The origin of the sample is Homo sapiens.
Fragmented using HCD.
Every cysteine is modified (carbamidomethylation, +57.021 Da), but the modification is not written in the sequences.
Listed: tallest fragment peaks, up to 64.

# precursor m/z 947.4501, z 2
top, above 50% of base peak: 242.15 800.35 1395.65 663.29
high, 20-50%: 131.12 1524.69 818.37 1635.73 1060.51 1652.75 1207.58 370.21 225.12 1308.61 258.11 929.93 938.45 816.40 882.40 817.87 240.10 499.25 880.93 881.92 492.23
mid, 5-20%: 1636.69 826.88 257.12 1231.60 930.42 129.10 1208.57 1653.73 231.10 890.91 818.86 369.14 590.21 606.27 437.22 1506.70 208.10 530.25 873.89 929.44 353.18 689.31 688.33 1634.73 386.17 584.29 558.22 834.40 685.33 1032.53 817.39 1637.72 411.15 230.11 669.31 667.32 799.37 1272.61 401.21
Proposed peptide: LQQESTFLFHGNKTED - secure, 99%
Elemental formula: C83H124N22O29 | Calculated mass: 1892.8905 Da | Precursor mass error: -2.5 ppm | Explained intensity: 72% | Protein match: Nuclear pore complex protein Nup50 (NUP50, Q9UKX7) | Protein positions: 230-245 | Observed mass: 1892.886 Da
Ions assigned: 225.12 is b2-NH3, 230.11 is internal-QE-CO, 231.10 is internal-TE, 240.10 is internal-QE-H2O, 242.15 is b2, 257.12 is internal-QQ, 258.11 is internal-QE, 353.18 is b3-NH3, 370.21 is b3, 386.17 is internal-QQE, 401.21 is internal-GNKT, 437.22 is internal-HGNK, 492.23 is y4, 499.25 is b4, 606.27 is y5, 663.29 is y6, 669.31 is b6-H2O, 800.35 is y7, 817.87 is y14-H2O++, 818.37 is y14-NH3++, 826.88 is y14++, 834.40 is b7, 880.93 is b15++, 882.40 is y15-NH3++, 890.91 is y15++, 938.45 is prec-H2O++, 1060.51 is y9, 1207.58 is y10, 1231.60 is b10, 1308.61 is y11, 1395.65 is y12, 1506.70 is y13-H2O, 1524.69 is y13, 1634.73 is y14-H2O, 1635.73 is y14-NH3, 1652.75 is y14